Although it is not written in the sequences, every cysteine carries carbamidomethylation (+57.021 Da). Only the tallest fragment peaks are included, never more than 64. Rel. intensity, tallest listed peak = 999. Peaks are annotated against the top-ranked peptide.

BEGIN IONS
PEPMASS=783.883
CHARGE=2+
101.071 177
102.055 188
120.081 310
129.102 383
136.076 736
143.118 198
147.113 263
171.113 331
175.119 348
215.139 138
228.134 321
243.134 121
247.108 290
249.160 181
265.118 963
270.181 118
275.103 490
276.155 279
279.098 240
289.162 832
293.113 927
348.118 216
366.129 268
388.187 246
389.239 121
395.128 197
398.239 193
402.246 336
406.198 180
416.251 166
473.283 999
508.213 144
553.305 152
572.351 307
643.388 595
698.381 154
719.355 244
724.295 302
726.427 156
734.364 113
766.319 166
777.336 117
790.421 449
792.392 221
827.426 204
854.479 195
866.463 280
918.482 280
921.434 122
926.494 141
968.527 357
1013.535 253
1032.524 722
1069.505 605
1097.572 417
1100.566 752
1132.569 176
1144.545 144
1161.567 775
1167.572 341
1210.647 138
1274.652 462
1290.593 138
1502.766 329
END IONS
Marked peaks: immonium Q (101.071); a1 (102.055); immonium Y (136.076); internal-AV-28 (143.118); internal-AV (171.113); y1 (175.119); internal-LE-28 (215.139); internal-LGG (228.134); internal-LE (243.134); a2 (265.118); b2-18 (275.103); y3 (289.162); b2 (293.113); b3-18 (388.187); y4 (402.246); b3 (406.198); y5 (473.283); y6 (572.351); y7 (643.388); y13(2+) (719.355); y8-64 (726.427); b6 (777.336); y8 (790.421); y9-64 (854.479); y9 (918.482); y10-64 (968.527); y10 (1032.524); y11-64 (1097.572); y11-17 (1144.545); y11 (1161.567); y12-64 (1210.647); y12 (1274.652)
Candidate peptides:
1. [Acetyl]-SYLENQM[Oxidation]AVALGGR - moderate

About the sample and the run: The sample was prepared from Nicotiana benthamiana. Experimental condition: material: leaf nuclear fractions and isolated Cajal bodies; extract: fluorescence-activated sorted nuclei and particles, crosslink reversed; method: label-free, Orbitrap Exploris 480, top20 HCD; pooled peak list. Cleavage enzyme: trypsin. These are deconvoluted peaks, so an ion of higher charge, the precursor included, can appear at its 1+ m/z.